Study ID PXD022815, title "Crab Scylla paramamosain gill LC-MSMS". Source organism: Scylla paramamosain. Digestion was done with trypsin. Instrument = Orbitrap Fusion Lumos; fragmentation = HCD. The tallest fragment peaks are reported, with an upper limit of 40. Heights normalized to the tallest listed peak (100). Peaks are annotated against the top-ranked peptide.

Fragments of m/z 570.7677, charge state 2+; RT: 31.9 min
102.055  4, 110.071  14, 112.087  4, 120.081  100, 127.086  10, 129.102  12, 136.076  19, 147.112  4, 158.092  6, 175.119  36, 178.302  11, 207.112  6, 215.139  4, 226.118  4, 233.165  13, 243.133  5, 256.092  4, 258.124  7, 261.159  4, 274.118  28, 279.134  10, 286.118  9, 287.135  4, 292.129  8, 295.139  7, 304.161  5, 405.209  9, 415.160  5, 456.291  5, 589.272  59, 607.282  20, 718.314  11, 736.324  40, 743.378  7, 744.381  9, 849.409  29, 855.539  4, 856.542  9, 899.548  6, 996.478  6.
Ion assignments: {"120.081": "imm. F", "589.272": "y4-H2O", "736.324": "b6", "175.119": "y1", "849.409": "y6", "274.118": "b3-H2O", "607.282": "y4", "233.165": "int(FL-CO)", "718.314": "b6-H2O", "405.209": "b4", "292.129": "b3", "295.139": "y4-H2O^2+", "996.478": "y7", "158.092": "y1-NH3", "304.161": "y2", "243.133": "int(LE)", "215.139": "int(LE-CO)", "287.135": "y2-NH3", "261.159": "int(FL)", "102.055": "imm. E", "112.087": "imm. R-NH3"}
Hits:
1) GSFLEW[+15.9949]TER (leaning)